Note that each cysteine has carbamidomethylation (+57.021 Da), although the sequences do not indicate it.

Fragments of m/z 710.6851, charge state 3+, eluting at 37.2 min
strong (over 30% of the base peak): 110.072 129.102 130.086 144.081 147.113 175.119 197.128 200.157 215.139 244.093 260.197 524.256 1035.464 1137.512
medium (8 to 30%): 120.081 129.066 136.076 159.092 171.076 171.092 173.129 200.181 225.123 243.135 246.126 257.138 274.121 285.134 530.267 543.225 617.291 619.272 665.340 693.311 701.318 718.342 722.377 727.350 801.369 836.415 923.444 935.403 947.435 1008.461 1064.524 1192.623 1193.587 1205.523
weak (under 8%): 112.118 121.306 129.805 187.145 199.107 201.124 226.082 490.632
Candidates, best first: {"EIENISDHKVENTTMEIK": "90%"}
PTMs: none; Formula: C89H148N24O34S; Error: +1.1 ppm; Explained intensity: 43%; Precursor neutral mass: 2129.033 Da
Peak annotations: 110.072 = H immonium | 129.102 = y1-H2O+ | 130.086 = y1-NH3+ | 147.113 = y1+ | 215.139 = a2+ | 225.123 = b2-H2O+ | 243.135 = b2+ | 260.197 = y2+ | 524.256 = y9-NH3++ | 665.340 = y11++ | 722.377 = y6+ | 801.369 = b7+ | 836.415 = y7+ | 947.435 = y8-H2O+ | 1064.524 = y9+ | 1192.623 = y10+

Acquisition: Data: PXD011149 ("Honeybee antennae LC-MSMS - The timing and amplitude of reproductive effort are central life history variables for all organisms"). The analysed material came from Apis mellifera. Protein cleavage by trypsin. The mass spectrometer was Q Exactive.